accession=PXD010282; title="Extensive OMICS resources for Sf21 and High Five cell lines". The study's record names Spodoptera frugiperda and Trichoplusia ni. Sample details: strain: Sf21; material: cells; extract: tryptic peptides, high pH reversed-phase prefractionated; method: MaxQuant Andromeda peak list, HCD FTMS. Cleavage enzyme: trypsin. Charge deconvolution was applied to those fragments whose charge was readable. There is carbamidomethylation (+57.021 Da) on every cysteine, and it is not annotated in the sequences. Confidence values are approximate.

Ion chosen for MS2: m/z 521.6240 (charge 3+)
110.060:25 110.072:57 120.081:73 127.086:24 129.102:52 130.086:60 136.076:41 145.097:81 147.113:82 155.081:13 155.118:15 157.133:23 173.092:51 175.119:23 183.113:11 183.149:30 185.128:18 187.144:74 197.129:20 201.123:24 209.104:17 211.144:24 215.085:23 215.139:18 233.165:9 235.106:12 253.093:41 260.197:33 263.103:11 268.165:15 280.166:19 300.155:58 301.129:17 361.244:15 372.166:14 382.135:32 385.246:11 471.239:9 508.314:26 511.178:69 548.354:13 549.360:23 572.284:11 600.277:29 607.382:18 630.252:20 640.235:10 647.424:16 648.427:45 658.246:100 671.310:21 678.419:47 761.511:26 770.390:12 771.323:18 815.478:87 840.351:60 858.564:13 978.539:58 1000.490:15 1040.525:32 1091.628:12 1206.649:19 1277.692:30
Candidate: ATIADIYHAVFTLK
How sure: 99%
Modified residues: none | Formula: C74H115N17O20 | Monoisotopic mass: 1561.8504 Da | Backbone bonds with an ion: 12 of 13 | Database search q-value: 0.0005 | Residues whose order the peaks leave open: A1-T2
Matched peaks:
110.060 25 ?
110.072 57 immonium H
120.081 73 immonium F
127.086 24 ?
129.102 52 y_1-H2O
130.086 60 y_1-NH3
136.076 41 immonium Y
145.097 81 a_2
147.113 82 y_1
155.081 13 b_2-H2O
155.118 15 ?
157.133 23 int IA-CO
173.092 51 b_2
175.119 23 ?
183.113 11 ?
183.149 30 ?
185.128 18 int IA
187.144 74 int TI-CO
197.129 20 int TI-H2O
201.123 24 ?
209.104 17 int HA
211.144 24 ?
215.085 23 ?
215.139 18 int TI
233.165 9 ?
235.106 12 ?
253.093 41 ?
260.197 33 y_2
263.103 11 ?
268.165 15 b_3-H2O
280.166 19 ?
300.155 58 int IAD
301.129 17 int YH
361.244 15 y_3
372.166 14 int YHA
382.135 32 ?
385.246 11 ?
471.239 9 ?
508.314 26 y_4
511.178 69 ?
548.354 13 ?
549.360 23 ?
572.284 11 ?
600.277 29 ?
607.382 18 y_5
630.252 20 ?
640.235 10 ?
647.424 16 ?
648.427 45 ?
658.246 100 ?
671.310 21 ?
678.419 47 y_6
761.511 26 ?
770.390 12 ?
771.323 18 ?
815.478 87 y_7
840.351 60 ?
858.564 13 ?
978.539 58 y_8
1000.490 15 ?
1040.525 32 ?
1091.628 12 y_9
1206.649 19 y_10
1277.692 30 y_11